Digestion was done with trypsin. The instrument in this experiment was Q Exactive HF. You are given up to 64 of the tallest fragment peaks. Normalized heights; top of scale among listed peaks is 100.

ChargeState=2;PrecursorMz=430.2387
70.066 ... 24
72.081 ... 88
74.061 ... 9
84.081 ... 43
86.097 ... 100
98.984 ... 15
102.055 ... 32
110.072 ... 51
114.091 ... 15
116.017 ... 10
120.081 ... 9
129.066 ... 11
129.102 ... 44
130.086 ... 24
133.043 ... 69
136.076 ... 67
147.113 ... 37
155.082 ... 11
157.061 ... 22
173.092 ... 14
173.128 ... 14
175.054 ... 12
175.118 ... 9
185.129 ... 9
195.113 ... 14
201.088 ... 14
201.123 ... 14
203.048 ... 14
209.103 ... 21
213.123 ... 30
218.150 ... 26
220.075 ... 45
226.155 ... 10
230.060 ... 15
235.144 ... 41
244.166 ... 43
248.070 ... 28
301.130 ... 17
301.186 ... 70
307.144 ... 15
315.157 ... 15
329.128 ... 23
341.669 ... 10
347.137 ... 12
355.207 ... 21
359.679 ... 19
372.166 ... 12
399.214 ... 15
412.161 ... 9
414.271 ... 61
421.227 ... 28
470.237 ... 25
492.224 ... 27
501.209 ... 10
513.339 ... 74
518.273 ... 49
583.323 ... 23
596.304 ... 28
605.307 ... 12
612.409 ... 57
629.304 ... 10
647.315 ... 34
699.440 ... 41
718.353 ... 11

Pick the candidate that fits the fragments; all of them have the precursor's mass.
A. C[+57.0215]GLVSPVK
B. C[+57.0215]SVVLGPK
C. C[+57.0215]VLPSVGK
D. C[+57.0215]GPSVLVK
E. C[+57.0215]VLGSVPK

B
The b and y ion matches total 2 for A, 9 for B, 3 for C, 3 for D and 3 for E.

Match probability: 99%
Fragment assignments: imm P (70.066) | imm V (72.081) | imm K-NH3 (84.081) | imm L/I (86.097) | y1-H2O (129.102) | y1-NH3 (130.086) | a1 (133.043) | y1 (147.113) | internal-GP (155.082) | a2 (220.075) | y2-H2O (226.155) | b2-H2O (230.060) | y2 (244.166) | b2 (248.070) | y3 (301.186) | b3-H2O (329.128) | b3 (347.137) | y4 (414.271) | y5 (513.339) | y6 (612.409) | y7 (699.440)
Further peaks fit a co-eluting peptide: RPSEIVIGQC[+57.0215]K (3+), giving y2 (307.144) | b4 (470.237) | y4 (492.224) | b5 (583.323) | y5 (605.307)